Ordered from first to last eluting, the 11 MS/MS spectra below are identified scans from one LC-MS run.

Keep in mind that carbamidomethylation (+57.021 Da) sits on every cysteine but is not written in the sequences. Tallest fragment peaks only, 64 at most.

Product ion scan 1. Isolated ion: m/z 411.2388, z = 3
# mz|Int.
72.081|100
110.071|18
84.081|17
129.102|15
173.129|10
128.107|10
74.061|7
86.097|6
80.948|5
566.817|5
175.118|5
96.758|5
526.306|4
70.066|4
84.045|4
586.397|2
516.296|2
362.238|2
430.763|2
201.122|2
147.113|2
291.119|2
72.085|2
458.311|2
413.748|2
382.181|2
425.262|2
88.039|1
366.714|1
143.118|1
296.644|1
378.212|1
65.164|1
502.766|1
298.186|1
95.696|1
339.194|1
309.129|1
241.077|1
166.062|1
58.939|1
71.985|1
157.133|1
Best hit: VTGNHHGIIRK
Probability correct: 0.99
Alternatives: none found
Calculated monoisotopic mass: 1230.6945 Da | Matched intensity: 75% | Bond coverage: 6 of 10 | Observed mass: 1230.695 Da
Matched peaks:
147.113 → y1
74.061 → y1 2+
586.397 → y5
362.238 → y6 2+
430.763 → y7 2+
516.296 → y9 2+
566.817 → y10 2+
201.122 → b2
129.102 → y1-H2O
173.129 → a2
309.129 → internal-GNH
72.081 → imm(V)
84.081 → imm(K-NH3)
86.097 → imm(L/I)
110.071 → imm(H)

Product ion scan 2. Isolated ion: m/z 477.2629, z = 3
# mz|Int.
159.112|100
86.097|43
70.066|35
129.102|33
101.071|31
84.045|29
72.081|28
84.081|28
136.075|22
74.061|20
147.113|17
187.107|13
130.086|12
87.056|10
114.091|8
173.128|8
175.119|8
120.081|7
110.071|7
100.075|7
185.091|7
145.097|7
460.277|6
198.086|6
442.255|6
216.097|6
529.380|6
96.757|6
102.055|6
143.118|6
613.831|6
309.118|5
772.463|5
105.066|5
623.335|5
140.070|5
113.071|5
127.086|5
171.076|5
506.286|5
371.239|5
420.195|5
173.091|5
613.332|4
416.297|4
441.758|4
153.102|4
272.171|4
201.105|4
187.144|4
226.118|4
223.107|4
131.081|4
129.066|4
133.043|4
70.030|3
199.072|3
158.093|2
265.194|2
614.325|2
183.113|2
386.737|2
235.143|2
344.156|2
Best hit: SVQSQQGADLLRK
Probability correct: 0.90
Alternatives: none found
Calculated monoisotopic mass: 1428.7685 Da | Matched intensity: 63% | Bond coverage: 5 of 12 | Observed mass: 1428.767 Da
Matched peaks:
147.113 → y1
74.061 → y1 2+
416.297 → y3
529.380 → y4
265.194 → y4 2+
772.463 → y7
386.737 → y7 2+
187.107 → b2
129.102 → y1-H2O
130.086 → y1-NH3
441.758 → y8-H2O 2+
442.255 → y8-NH3 2+
506.286 → y9-NH3 2+
613.332 → y11-H2O 2+
613.831 → y11-NH3 2+
159.112 → a2
129.066 → internal-GA
198.086 → internal-QS-H2O
216.097 → internal-QS
344.156 → internal-QSQ
72.081 → imm(V)
84.045 → imm(Q-NH3)
84.081 → imm(K-NH3)
86.097 → imm(L/I)
101.071 → imm(Q)

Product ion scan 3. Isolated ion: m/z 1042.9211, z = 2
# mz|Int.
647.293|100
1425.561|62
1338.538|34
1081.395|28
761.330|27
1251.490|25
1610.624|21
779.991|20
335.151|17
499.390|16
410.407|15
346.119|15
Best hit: AGSVCGQSSGICCNPTNCR
Probability correct: 0.90
Alternatives: none found
Calculated monoisotopic mass: 2083.8292 Da | Matched intensity: 87% | Bond coverage: 8 of 18 | Observed mass: 2083.828 Da
Matched peaks:
335.151 → y2
647.293 → y5
761.330 → y6
1081.395 → y8
1251.490 → y10
1338.538 → y11
1425.561 → y12
1610.624 → y14
346.119 → internal-CGQ

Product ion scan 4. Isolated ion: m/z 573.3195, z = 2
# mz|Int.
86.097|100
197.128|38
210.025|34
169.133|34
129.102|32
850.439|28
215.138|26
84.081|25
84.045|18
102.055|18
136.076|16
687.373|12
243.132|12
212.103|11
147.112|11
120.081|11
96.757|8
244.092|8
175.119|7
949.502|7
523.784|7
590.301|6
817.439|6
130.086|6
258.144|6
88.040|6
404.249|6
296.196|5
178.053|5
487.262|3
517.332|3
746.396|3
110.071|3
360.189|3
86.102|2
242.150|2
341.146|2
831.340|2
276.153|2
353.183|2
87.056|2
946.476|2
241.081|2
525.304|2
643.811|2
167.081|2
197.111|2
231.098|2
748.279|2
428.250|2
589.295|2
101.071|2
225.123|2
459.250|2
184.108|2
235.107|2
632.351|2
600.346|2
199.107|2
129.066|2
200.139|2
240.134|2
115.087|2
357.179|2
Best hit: VPVYSLTNPR
Probability correct: 0.99
Alternatives: none found
Calculated monoisotopic mass: 1144.6241 Da | Matched intensity: 52% | Bond coverage: 7 of 9 | Observed mass: 1144.624 Da
Matched peaks:
175.119 → y1
487.262 → y4
600.346 → y5
687.373 → y6
850.439 → y7
949.502 → y8
523.784 → y9 2+
197.128 → b2
296.196 → b3
169.133 → a2
184.108 → internal-NP-CO
212.103 → internal-NP
215.138 → internal-LT
360.189 → internal-PVY
86.097 → imm(L/I)
87.056 → imm(N)
136.076 → imm(Y)
Probable co-eluting peptide: IEEFKDQLPNEEANDLKEK (4+, m/z 573.04): y1 147.112, b2 243.132, y2 276.153, y3 404.249, y4 517.332, y7 817.439, y8 946.476

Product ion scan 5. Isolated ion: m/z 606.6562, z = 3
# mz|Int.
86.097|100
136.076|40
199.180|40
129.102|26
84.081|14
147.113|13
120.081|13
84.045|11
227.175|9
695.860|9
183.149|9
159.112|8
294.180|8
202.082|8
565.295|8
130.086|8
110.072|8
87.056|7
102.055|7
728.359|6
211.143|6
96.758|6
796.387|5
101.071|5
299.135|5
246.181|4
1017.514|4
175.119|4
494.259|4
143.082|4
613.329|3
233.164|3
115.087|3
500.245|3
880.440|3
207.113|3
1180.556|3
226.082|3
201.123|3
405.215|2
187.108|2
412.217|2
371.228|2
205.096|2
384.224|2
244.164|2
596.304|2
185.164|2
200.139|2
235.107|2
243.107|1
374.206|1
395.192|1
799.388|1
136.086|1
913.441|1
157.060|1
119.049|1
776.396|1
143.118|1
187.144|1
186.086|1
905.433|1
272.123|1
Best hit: IISNPIYHNYANATVK
Probability correct: 0.90
Alternatives: none found
Calculated monoisotopic mass: 1816.9472 Da | Matched intensity: 72% | Bond coverage: 7 of 15 | Observed mass: 1816.947 Da
Matched peaks:
147.113 → y1
246.181 → y2
880.440 → y8
1017.514 → y9
1180.556 → y10
695.860 → y12 2+
796.387 → y14 2+
227.175 → b2
129.102 → y1-H2O
130.086 → y1-NH3
201.123 → y4-NH3 2+
500.245 → y9-H2O 2+
199.180 → a2
183.149 → internal-PI-CO
186.086 → internal-AN
202.082 → internal-SN
207.113 → internal-YA-CO
211.143 → internal-PI
235.107 → internal-YA
299.135 → internal-SNP
374.206 → internal-PIY
412.217 → internal-ISNP
84.081 → imm(K-NH3)
86.097 → imm(L/I)
87.056 → imm(N)
110.072 → imm(H)
136.076 → imm(Y)

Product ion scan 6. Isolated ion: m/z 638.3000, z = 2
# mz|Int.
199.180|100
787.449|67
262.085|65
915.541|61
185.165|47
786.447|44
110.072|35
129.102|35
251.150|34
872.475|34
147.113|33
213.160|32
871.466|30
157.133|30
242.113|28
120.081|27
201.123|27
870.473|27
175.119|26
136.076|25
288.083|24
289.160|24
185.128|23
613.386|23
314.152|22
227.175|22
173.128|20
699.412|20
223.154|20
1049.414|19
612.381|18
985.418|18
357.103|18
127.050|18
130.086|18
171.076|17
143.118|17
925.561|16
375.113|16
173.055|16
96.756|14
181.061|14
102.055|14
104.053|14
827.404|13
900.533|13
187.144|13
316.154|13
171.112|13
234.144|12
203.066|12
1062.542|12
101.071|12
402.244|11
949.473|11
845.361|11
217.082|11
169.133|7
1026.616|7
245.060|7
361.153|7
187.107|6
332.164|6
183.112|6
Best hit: LIGM[Oxidation]DSDFFSK
Probability correct: 0.90
Alternatives: none found
Calculated monoisotopic mass: 1274.5853 Da | Matched intensity: 21% | Bond coverage: 4 of 10 | Observed mass: 1274.585 Da
Matched peaks:
147.113 → y1
234.144 → y2
845.361 → y7
1049.414 → y9
227.175 → b2
129.102 → y1-H2O
130.086 → y1-NH3
985.418 → y9-CH4SO
199.180 → a2
104.053 → imm(M)
120.081 → imm(F)

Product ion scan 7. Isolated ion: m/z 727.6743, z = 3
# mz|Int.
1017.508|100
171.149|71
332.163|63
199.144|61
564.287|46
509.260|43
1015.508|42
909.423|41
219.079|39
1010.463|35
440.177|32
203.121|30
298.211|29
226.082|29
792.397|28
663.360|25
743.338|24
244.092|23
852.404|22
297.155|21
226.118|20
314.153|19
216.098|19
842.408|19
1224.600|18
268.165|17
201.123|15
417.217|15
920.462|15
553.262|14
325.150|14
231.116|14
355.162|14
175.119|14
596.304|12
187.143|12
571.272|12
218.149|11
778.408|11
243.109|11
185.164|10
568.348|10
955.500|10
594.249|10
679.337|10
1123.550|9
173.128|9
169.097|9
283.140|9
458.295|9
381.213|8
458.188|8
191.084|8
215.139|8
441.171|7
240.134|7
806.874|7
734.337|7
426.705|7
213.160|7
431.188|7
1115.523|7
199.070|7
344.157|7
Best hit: ENVDIYSTNQPQEVFNQR
Probability correct: 0.90
Alternatives: none found
Calculated monoisotopic mass: 2180.0134 Da | Matched intensity: 36% | Bond coverage: 11 of 17 | Observed mass: 2180.001 Da
Matched peaks:
175.119 → y1
417.217 → y3
564.287 → y4
663.360 → y5
792.397 → y6
920.462 → y7
1017.508 → y8
509.260 → y8 2+
244.092 → b2
458.188 → b4
571.272 → b5
734.337 → b6
226.082 → b2-H2O
325.150 → b3-H2O
440.177 → b4-H2O
553.262 → b5-H2O
216.098 → a2
344.157 → internal-TNQ
355.162 → internal-PQE
431.188 → internal-STNQ
Probable co-eluting peptide: VVVVGNPANTNCLVM[Oxidation]SQYAK (3+, m/z 727.37): b2 199.144, y2 218.149, b3 298.211, y3 381.213, b6 568.348, y5 596.304, y6 743.338, y7 842.408, y9 1115.523

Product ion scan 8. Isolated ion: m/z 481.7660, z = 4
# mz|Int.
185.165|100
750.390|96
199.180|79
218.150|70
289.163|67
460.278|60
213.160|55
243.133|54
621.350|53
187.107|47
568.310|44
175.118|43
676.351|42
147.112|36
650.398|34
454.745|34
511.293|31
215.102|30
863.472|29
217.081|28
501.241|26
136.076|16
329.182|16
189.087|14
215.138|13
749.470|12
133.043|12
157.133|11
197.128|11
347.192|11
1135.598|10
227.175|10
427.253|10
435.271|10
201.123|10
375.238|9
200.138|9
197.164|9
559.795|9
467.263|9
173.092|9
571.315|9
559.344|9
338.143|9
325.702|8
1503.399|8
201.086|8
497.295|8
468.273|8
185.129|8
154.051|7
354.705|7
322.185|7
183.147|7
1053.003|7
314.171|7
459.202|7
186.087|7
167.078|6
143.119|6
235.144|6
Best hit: KILSEHAELGGLSELEAK
Probability correct: 0.99
Alternatives: none found
Calculated monoisotopic mass: 1923.0313 Da | Matched intensity: 29% | Bond coverage: 9 of 17 | Observed mass: 1923.035 Da
Matched peaks:
147.112 → y1
218.150 → y2
347.192 → y3
460.278 → y4
676.351 → y6
354.705 → b6 2+
454.745 → b8 2+
511.293 → b9 2+
1135.598 → b11
568.310 → b11 2+
200.138 → y2-H2O
201.123 → y2-NH3
329.182 → y3-H2O
571.315 → y5-H2O
559.795 → b11-NH3 2+
314.171 → internal-AEL
338.143 → internal-EHA

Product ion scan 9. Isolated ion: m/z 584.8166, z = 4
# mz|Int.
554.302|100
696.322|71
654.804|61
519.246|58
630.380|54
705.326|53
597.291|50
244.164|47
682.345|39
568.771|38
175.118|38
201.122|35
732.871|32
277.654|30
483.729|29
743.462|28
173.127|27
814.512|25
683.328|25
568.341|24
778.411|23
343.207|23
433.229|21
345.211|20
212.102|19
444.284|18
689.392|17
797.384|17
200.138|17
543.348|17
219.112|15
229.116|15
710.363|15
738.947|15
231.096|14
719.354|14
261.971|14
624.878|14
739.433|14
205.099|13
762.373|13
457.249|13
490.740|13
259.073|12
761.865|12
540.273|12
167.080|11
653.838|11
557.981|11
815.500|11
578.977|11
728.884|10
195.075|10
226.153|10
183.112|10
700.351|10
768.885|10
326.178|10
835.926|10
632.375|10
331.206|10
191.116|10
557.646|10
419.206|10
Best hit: RGANPGFHEAVGDTLALSVVTPK
Probability correct: 0.99
Alternatives: none found
Calculated monoisotopic mass: 2335.2284 Da | Matched intensity: 50% | Bond coverage: 14 of 22 | Observed mass: 2335.237 Da
Matched peaks:
244.164 → y2
345.211 → y3
444.284 → y4
543.348 → y5
630.380 → y6
743.462 → y7
700.351 → b7
419.206 → b8 2+
483.729 → b9 2+
519.246 → b10 2+
597.291 → b12 2+
654.804 → b13 2+
705.326 → b14 2+
761.865 → b15 2+
797.384 → b16 2+
226.153 → y2-H2O
682.345 → b7-H2O
683.328 → b7-NH3
696.322 → b14-H2O 2+
173.127 → internal-LS-CO
183.112 → internal-LS-H2O
201.122 → internal-LS
212.102 → internal-NP
762.373 → b15 2+ isotope

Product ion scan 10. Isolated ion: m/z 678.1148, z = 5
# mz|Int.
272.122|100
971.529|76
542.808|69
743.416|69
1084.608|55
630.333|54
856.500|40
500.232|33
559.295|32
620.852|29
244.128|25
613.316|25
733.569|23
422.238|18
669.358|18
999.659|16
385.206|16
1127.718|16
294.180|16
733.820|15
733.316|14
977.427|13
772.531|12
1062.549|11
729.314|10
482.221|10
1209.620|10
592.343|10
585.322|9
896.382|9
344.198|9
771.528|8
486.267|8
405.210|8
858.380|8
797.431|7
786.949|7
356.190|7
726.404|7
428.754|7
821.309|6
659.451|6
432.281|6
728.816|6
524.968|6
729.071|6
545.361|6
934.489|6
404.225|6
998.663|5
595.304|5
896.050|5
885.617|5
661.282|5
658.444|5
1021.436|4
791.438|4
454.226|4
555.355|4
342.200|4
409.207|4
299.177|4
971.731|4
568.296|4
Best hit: VLMLPFTETHDASQDHSLQNTSLCHDFDK
Probability correct: 0.90
Alternatives: none found
Calculated monoisotopic mass: 3385.5343 Da | Matched intensity: 7% | Bond coverage: 5 of 28 | Observed mass: 3385.538 Da
Matched peaks:
409.207 → y3
1021.436 → y8
896.050 → y23 3+
977.427 → y25 3+
344.198 → b3
244.128 → y2-H2O
896.382 → y23 3+ isotope
Probable co-eluting peptide: DGVLDIIAHQFK (2+, m/z 678.37): b3 272.122, y2 294.180, b4 385.206, y3 422.238, b5 500.232, y4 559.295, b6 613.316, y5 630.333, b7 726.404, y6 743.416, b8 797.431, y7 856.500, b9 934.489, y8 971.529, b10 1062.549, y9 1084.608, b11 1209.620

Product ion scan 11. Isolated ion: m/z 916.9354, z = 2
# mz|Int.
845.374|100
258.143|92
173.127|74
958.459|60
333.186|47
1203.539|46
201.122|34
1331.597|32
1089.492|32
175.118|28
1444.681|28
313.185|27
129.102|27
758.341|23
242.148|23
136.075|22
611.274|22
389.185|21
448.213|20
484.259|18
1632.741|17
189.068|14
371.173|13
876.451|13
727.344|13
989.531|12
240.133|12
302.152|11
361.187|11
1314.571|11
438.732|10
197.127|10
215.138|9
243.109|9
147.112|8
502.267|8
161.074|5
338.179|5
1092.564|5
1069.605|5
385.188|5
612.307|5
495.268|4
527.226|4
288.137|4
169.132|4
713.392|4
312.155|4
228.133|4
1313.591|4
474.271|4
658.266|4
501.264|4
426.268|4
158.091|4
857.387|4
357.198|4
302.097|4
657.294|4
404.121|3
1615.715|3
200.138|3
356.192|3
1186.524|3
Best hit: TVGMLQNMISFYDSAR
Probability correct: 0.99
Alternatives: none found
Calculated monoisotopic mass: 1831.8597 Da | Matched intensity: 82% | Bond coverage: 13 of 15 | Observed mass: 1831.856 Da
Matched peaks:
175.118 → y1
333.186 → y3
448.213 → y4
611.274 → y5
758.341 → y6
845.374 → y7
958.459 → y8
1089.492 → y9
1203.539 → y10
1331.597 → y11
1444.681 → y12
1632.741 → y14
201.122 → b2
258.143 → b3
389.185 → b4
502.267 → b5
158.091 → y1-NH3
1186.524 → y10-NH3
1313.591 → y11-H2O
1314.571 → y11-NH3
657.294 → y11-H2O 2+
1615.715 → y14-NH3
240.133 → b3-H2O
371.173 → b4-H2O
484.259 → b5-H2O
727.344 → b7-NH3
173.127 → a2
361.187 → a4
474.271 → a5
161.074 → internal-GM-CO
189.068 → internal-GM
242.148 → internal-LQ
243.109 → internal-QN
288.137 → internal-VGM
302.152 → internal-GML
356.192 → internal-LQN
136.075 → imm(Y)

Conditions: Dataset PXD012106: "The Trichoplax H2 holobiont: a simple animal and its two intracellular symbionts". The biological material was derived from Trichoplax sp. H2. Recorded for this sample: material: whole animals. Cleavage enzyme: trypsin. Mass spectrometer: Q Exactive. Fragmentation method: HCD.